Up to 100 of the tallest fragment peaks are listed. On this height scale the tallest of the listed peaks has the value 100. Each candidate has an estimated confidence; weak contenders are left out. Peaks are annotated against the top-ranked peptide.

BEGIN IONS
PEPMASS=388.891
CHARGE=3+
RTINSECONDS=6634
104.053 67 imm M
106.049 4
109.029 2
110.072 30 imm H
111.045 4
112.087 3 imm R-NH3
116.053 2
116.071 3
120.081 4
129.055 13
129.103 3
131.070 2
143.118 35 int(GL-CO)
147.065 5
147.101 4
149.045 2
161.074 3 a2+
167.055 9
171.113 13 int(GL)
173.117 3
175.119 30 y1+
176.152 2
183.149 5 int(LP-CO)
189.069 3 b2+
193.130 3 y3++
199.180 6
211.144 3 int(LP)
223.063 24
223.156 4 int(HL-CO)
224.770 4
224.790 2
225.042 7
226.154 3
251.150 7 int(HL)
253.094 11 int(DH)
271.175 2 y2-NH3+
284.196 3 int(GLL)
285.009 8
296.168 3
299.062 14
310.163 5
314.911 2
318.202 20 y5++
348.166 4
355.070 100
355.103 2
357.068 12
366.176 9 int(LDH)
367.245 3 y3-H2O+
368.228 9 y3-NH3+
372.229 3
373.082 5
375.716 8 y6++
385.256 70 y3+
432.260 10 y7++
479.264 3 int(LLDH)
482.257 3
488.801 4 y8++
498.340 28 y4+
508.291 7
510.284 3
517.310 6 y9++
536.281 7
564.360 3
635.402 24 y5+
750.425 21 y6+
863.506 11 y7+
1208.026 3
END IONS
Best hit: MGLLDHLPLR 0.99
PTMs: none
Calculated mass: 1163.6485 Da
Explained intensity: 60%
Backbone bonds with an ion: 8 of 9
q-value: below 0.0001
Taxon: Chlamydomonas reinhardtii
Neutral mass: 1163.651 Da

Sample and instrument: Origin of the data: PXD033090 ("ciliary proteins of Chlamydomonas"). The sample analysed here came from Chlamydomonas reinhardtii. Sample details: strain: 21gr (CC-1690, mt+); genotype: wild type; material: cilia. Proteins were cut into peptides with trypsin. Spectra were acquired by HCD fragmentation; the instrument was Q Exactive HF.